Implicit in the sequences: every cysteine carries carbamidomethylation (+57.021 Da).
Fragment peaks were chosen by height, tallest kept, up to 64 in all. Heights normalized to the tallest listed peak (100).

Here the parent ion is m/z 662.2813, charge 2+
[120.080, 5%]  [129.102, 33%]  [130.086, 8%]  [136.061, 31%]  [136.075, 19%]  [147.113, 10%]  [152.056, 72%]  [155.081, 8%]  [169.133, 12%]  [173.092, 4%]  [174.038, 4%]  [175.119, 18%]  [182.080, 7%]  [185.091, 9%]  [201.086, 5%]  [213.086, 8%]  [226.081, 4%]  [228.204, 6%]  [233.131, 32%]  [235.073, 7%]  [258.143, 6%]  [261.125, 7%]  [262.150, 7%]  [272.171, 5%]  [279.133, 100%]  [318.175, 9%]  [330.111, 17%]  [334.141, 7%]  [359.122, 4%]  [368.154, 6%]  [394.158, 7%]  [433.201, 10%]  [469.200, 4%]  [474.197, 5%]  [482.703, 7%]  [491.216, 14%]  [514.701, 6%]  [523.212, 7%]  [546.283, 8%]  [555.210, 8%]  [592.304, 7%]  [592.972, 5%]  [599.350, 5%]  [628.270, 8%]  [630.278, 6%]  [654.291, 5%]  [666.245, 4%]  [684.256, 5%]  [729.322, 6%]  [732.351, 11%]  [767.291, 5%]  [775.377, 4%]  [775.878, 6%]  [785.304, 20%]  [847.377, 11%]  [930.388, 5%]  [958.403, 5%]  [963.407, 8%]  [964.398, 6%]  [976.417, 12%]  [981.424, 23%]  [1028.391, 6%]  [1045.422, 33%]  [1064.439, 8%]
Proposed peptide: M(ox)ITEHTSNDPY - 0.99
Modified residues: oxidation on M1
Molecular formula: C55H82N14O22S
Monoisotopic mass: 1322.5449 Da
Error: +2.4 ppm
Bond coverage: 7 of 10
Organism: Homo sapiens
Residues the ladder does not order: M1-I2, T3-E4, S7-N8
Marked peaks:
[120.080, 5%][?]  [129.102, 33%][?]  [130.086, 8%][?]  [136.061, 31%][?]  [136.075, 19%][Y immonium]  [147.113, 10%][?]  [152.056, 72%][?]  [155.081, 8%][?]  [169.133, 12%][?]  [173.092, 4%][?]  [174.038, 4%][?]  [175.119, 18%][?]  [182.080, 7%][y1]  [185.091, 9%][?]  [201.086, 5%][?]  [213.086, 8%][?]  [226.081, 4%][?]  [228.204, 6%][?]  [233.131, 32%][a2]  [235.073, 7%][?]  [258.143, 6%][?]  [261.125, 7%][b2]  [262.150, 7%][?]  [272.171, 5%][?]  [279.133, 100%][y2]  [318.175, 9%][?]  [330.111, 17%][?]  [334.141, 7%][?]  [359.122, 4%][?]  [368.154, 6%][TEH internal]  [394.158, 7%][y3]  [433.201, 10%][?]  [469.200, 4%][TEHT internal]  [474.197, 5%][?]  [482.703, 7%][?]  [491.216, 14%][b4]  [514.701, 6%][b9-17(2+)]  [523.212, 7%][b9(2+)]  [546.283, 8%][?]  [555.210, 8%][?]  [592.304, 7%][?]  [592.972, 5%][?]  [599.350, 5%][?]  [628.270, 8%][b5]  [630.278, 6%][parent-64(2+)]  [654.291, 5%][?]  [666.245, 4%][?]  [684.256, 5%][?]  [729.322, 6%][b6]  [732.351, 11%][?]  [767.291, 5%][?]  [775.377, 4%][?]  [775.878, 6%][?]  [785.304, 20%][?]  [847.377, 11%][?]  [930.388, 5%][b8]  [958.403, 5%][?]  [963.407, 8%][?]  [964.398, 6%][?]  [976.417, 12%][?]  [981.424, 23%][b9-64]  [1028.391, 6%][b9-17]  [1045.422, 33%][b9]  [1064.439, 8%][?]

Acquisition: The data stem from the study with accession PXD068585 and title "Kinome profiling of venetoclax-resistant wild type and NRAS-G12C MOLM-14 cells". The analysed material came from Homo sapiens. Recorded for this sample: strain: MOLM-14; material: cells; genotype: NRAS G12C; extract: multiplexed kinase inhibitor bead enrichment. Cleavage enzyme: trypsin. MS/MS on Q Exactive HF, fragmentation by HCD.